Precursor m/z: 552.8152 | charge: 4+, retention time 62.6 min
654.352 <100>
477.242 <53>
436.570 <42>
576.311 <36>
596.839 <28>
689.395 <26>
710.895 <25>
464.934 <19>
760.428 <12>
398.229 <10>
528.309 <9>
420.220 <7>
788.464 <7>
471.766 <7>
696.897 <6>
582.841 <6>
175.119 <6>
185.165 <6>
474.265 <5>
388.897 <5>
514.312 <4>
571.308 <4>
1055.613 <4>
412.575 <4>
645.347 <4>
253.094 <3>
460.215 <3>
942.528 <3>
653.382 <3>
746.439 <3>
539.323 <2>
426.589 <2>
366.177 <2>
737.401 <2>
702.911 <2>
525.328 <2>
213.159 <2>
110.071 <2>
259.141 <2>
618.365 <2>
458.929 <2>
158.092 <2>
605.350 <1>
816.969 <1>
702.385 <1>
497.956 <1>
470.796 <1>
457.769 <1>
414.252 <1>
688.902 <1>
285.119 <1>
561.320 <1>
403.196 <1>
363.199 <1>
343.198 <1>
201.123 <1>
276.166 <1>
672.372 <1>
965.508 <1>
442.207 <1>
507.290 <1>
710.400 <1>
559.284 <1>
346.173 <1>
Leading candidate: DAK(+28.03)LDK(+28.03)SQIHDIVLVGGSTR
ID confidence: 0.85
Monoisotopic mass: 2207.2274 Da
Precursor mass error: +2.0 ppm
Share of listed intensity explained: 84%
Precursor neutral mass: 2207.232 Da
Peak identities: {"654.35": "b11(2+)", "477.24": "y5", "436.57": "b11(3+)", "576.31": "y6", "596.84": "b10(2+)", "689.40": "y7", "710.90": "b12(2+)", "760.43": "b13(2+)", "398.23": "b10(3+)", "528.31": "b9(2+)", "420.22": "y4", "788.46": "y8", "471.77": "b8(2+)", "175.12": "y1", "185.17": "internal IV-28", "474.27": "b12(3+)", "571.31": "b5", "1055.61": "b9", "645.35": "b11-18(2+)", "253.09": "internal HD", "460.22": "y5-17", "942.53": "b8", "366.18": "internal IHD", "213.16": "internal IV", "110.07": "imm. H", "259.14": "y2-17", "158.09": "y1-17", "816.97": "b14(2+)", "702.39": "b12-17(2+)", "403.20": "y4-17", "363.20": "y3", "343.20": "b3", "276.17": "y2", "672.37": "y7-17", "507.29": "b13(3+)", "559.28": "y6-17", "346.17": "y3-17"}

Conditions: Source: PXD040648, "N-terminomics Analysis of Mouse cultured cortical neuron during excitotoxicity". Organism of origin: Mus musculus. Experimental condition: strain: C57BL/6; material: primary cortical neurons (embryonic, 7 days in vitro); medium: neurobasal medium with B27; extract: N-terminal peptide enrichment (TAILS); fraction: fraction 2. Cleaved with trypsin. Instrument = LTQ Orbitrap; fragmentation = HCD.